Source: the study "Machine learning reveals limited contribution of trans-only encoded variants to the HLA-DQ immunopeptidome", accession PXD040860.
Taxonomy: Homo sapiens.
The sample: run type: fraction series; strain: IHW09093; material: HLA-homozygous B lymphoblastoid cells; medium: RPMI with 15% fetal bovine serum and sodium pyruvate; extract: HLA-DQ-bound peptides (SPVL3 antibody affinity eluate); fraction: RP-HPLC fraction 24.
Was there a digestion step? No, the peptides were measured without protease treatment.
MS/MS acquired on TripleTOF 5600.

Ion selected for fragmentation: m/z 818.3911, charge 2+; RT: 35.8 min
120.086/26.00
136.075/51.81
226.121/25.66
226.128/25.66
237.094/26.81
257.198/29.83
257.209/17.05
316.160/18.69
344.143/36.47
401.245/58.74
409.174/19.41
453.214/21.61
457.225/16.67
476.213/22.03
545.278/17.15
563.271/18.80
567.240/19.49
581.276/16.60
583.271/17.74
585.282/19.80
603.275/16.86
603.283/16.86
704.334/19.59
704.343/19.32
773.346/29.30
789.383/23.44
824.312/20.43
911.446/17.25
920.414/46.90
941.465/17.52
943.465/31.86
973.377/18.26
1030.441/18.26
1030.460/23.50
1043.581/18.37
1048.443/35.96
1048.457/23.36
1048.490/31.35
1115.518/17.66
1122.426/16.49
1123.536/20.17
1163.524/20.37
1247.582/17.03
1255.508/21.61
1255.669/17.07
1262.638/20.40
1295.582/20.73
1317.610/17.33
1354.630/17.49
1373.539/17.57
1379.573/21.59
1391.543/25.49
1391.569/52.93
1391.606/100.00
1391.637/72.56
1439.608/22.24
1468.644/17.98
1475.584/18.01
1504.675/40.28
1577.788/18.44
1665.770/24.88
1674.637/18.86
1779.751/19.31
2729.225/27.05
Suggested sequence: DLKDMTSEQLDDIL (very strong)
Formula: C68H114N16O28S; Calculated monoisotopic mass: 1634.7709 Da; Precursor error: -2.0 ppm; Bonds covered: 7 of 13; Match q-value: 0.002; Protein's organism: Homo sapiens; Order not fixed by the main ion series: D1-M5, S7-E8
Fragment assignments:
120.086/26.00 n/a
136.075/51.81 n/a
226.121/25.66 n/a
226.128/25.66 n/a
237.094/26.81 n/a
257.198/29.83 n/a
257.209/17.05 n/a
316.160/18.69 n/a
344.143/36.47 n/a
401.245/58.74 n/a
409.174/19.41 n/a
453.214/21.61 n/a
457.225/16.67 y4-H2O
476.213/22.03 n/a
545.278/17.15 n/a
563.271/18.80 n/a
567.240/19.49 n/a
581.276/16.60 b10++
583.271/17.74 n/a
585.282/19.80 n/a
603.275/16.86 n/a
603.283/16.86 b5
704.334/19.59 b6
704.343/19.32 n/a
773.346/29.30 b7-H2O
789.383/23.44 n/a
824.312/20.43 n/a
911.446/17.25 n/a
920.414/46.90 b8
941.465/17.52 n/a
943.465/31.86 n/a
973.377/18.26 n/a
1030.441/18.26 n/a
1030.460/23.50 b9-H2O
1043.581/18.37 n/a
1048.443/35.96 n/a
1048.457/23.36 b9
1048.490/31.35 n/a
1115.518/17.66 n/a
1122.426/16.49 n/a
1123.536/20.17 n/a
1163.524/20.37 n/a
1247.582/17.03 n/a
1255.508/21.61 n/a
1255.669/17.07 n/a
1262.638/20.40 n/a
1295.582/20.73 n/a
1317.610/17.33 n/a
1354.630/17.49 n/a
1373.539/17.57 n/a
1379.573/21.59 n/a
1391.543/25.49 n/a
1391.569/52.93 n/a
1391.606/100.00 b12
1391.637/72.56 n/a
1439.608/22.24 n/a
1468.644/17.98 n/a
1475.584/18.01 n/a
1504.675/40.28 b13
1577.788/18.44 n/a
1665.770/24.88 n/a
1674.637/18.86 n/a
1779.751/19.31 n/a
2729.225/27.05 n/a